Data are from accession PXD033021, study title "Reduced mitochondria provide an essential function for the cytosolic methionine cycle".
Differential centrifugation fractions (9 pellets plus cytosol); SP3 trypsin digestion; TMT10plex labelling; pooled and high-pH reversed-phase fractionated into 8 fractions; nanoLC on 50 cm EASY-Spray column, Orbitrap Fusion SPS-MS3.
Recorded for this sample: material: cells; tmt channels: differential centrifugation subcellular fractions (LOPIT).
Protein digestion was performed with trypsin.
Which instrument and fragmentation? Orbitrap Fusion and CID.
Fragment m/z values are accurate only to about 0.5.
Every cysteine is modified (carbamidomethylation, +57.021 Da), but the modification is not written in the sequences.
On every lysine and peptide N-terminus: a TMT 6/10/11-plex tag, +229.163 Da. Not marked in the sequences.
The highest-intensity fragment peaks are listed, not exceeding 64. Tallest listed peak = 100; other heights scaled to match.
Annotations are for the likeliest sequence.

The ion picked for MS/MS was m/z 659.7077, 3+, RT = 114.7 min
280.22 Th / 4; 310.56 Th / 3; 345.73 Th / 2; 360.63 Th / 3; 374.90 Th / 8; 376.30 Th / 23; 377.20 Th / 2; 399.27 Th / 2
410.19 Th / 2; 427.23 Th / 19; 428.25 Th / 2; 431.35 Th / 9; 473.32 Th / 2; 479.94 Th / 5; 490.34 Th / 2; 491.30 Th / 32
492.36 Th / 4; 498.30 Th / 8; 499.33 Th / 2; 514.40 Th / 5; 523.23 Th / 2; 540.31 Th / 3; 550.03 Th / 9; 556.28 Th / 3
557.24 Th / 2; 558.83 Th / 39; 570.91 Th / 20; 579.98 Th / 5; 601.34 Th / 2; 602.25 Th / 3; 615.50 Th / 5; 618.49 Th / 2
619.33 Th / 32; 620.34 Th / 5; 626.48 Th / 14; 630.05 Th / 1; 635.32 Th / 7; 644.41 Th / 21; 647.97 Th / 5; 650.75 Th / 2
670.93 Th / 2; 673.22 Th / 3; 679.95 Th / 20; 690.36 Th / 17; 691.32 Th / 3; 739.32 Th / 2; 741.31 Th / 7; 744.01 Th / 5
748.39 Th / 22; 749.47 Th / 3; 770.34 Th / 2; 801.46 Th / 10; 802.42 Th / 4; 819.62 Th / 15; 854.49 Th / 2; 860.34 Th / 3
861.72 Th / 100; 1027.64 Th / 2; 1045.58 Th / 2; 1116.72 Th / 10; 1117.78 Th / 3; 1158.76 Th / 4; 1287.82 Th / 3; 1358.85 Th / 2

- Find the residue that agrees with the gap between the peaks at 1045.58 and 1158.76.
  The residue mass of leucine or isoleucine (L/I) is 113.08, which matches the gap of 113.18.

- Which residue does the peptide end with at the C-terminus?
  Residue: lysine (K).

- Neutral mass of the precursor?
  (m/z − 1.00728) × 3 = 1976.101 Da.

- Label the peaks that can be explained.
  345.73 -> y4++, 374.90 -> b4++, 376.30 -> y1, 377.20 -> y1 iso1, 431.35 -> b5++, 479.94 -> b6++, 491.30 -> y2, 492.36 -> y2 iso1, 514.40 -> b7-H2O++, 550.03 -> y8-H2O++, 558.83 -> y8++, 570.91 -> b8-H2O++, 579.98 -> b8++, 601.34 -> y3-H2O, 602.25 -> y3-NH3, 615.50 -> y9++, 619.33 -> y3, 620.34 -> y3 iso1, 635.32 -> b3, 644.41 -> b9++, 670.93 -> b10-H2O++, 679.95 -> b10++, 690.36 -> y4, 691.32 -> y4 iso1, 744.01 -> b11++, 748.39 -> b4, 749.47 -> b4 iso1, 801.46 -> b12++ or y5-H2O, 819.62 -> y5, 1045.58 -> b7, 1116.72 -> y8, 1117.78 -> y8 iso1, 1158.76 -> b8, 1287.82 -> b9

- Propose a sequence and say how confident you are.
  YQNILPSLEAQDK (firm)

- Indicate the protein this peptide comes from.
  AP complex subunit sigma (PAPYR_1738, A0ABQ8UU79), residues 136 to 148.